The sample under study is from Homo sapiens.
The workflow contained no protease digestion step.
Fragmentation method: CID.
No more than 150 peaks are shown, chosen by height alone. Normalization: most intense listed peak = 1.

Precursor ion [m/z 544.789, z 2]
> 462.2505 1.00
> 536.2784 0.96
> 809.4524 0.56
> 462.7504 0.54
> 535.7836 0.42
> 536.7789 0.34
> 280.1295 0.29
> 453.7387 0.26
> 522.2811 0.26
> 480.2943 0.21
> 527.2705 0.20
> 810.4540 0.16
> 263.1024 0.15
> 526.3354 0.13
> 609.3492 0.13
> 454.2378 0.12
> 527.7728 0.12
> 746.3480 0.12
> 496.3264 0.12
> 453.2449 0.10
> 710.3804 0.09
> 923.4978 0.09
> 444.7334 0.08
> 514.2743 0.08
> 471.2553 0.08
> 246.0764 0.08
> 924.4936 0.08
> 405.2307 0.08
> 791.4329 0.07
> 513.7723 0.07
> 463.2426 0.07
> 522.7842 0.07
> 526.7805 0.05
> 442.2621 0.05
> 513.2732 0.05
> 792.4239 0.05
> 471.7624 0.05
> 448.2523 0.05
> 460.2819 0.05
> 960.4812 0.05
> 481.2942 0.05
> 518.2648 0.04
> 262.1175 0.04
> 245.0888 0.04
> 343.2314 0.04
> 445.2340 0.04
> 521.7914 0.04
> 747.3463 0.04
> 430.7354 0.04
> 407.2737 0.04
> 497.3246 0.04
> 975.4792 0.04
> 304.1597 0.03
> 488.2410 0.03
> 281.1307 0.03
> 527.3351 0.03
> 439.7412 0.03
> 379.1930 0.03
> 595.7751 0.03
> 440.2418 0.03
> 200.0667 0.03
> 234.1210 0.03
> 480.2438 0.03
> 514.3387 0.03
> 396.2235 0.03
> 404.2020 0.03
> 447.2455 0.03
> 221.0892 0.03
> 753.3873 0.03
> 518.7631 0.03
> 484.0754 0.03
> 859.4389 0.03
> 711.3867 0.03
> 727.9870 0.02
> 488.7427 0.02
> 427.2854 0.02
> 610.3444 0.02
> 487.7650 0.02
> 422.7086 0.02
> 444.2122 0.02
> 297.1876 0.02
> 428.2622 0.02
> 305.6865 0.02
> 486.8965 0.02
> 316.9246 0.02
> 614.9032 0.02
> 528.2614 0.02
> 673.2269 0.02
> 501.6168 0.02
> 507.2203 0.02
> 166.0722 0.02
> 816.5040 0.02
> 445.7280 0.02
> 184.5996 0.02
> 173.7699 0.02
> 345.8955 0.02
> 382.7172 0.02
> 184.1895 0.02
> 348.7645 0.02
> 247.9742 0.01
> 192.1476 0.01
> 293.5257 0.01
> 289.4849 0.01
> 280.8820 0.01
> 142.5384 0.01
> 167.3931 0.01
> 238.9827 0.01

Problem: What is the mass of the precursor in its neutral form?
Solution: It comes to 1087.563 Da, via (m/z − 1.00728) × 2.

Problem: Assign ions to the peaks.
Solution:
* 262.1175 = y2-H2O
* 263.1024 = y2-NH3
* 280.1295 = y2
* 281.1307 = y2 iso1
* 343.2314 = b3
* 379.1930 = y3
* 396.2235 = b7-H2O^2+
* 405.2307 = b7^2+
* 444.2122 = internal-ETVN
* 453.2449 = b8-H2O^2+
* 453.7387 = b8-NH3^2+
* 454.2378 = b8-NH3^2+ iso1
* 462.2505 = b8^2+
* 462.7504 = b8^2+ iso1
* 480.2438 = y4
* 480.2943 = b4
* 481.2942 = b4 iso1
* 535.7836 = p-H2O^2+
* 536.2784 = p-NH3^2+
* 536.7789 = p-NH3^2+ iso1
* 710.3804 = b6
* 711.3867 = b6 iso1
* 746.3480 = y6
* 747.3463 = y6 iso1
* 791.4329 = b7-H2O
* 792.4239 = b7-NH3
* 809.4524 = b7
* 810.4540 = b7 iso1
* 859.4389 = y7
* 923.4978 = b8
* 924.4936 = b8 iso1
* 960.4812 = y8

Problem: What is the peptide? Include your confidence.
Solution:
1) KTLHETVNF [99%]

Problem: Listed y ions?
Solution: y2, y3, y4, y6, y7 and y8.

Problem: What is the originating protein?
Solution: Zinc finger MYM-type protein 2 (ZMYM2, Q9UBW7), residues 688 to 696.

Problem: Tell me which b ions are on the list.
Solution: b3, b4, b6, b7 and b8.